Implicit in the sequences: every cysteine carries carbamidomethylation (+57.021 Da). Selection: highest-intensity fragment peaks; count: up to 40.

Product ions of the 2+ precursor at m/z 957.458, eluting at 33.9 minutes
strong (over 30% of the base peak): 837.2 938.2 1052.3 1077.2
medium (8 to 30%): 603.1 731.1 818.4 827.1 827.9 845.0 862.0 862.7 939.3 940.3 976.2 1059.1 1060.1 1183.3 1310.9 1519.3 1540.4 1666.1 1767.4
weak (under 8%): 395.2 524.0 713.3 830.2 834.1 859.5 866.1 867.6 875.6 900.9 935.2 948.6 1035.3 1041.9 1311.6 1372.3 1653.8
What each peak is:
395.2,y3
524.0,y4
837.2,y7
938.2,y8
1052.3,y9
1183.3,y10
1540.4,y13
827.1,y14^2+
900.9,y15^2+
603.1,b5
731.1,b6
862.0,b7
976.2,b8
1077.2,b9
1519.3,b13
1767.4,b15
1035.3,y9-17
818.4,y14-18^2+
713.3,b6-18
845.0,b7-17
1059.1,b9-18
1060.1,b9-17
1372.3,b12-18
834.1,a7
939.3,y8 iso1
Best hit: IFLNDQMNTPSEEFTK
Estimated probability: 99%
Formula: C84H128N20O29S
Calculated mass: 1912.8877 Da
Share of listed intensity explained: 81%
Cleavages seen: 11 of 15
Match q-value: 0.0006
Measured neutral mass: 1912.901 Da
Order not fixed by the main ion series: N4-D5, P10-E12, F14-T15

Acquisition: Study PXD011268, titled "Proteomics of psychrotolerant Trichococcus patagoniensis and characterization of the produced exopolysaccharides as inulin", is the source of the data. Sample: Trichococcus patagoniensis. Conditions of this sample: strain: DSM 18806T; material: cells; treatment: growth at 0 °C; extract: French press lysate, in-gel tryptic digest; fraction: gel slice c. Enzyme: trypsin. Acquired on LTQ Orbitrap with CID. The fragment scans are low resolution (about ±0.5 m/z).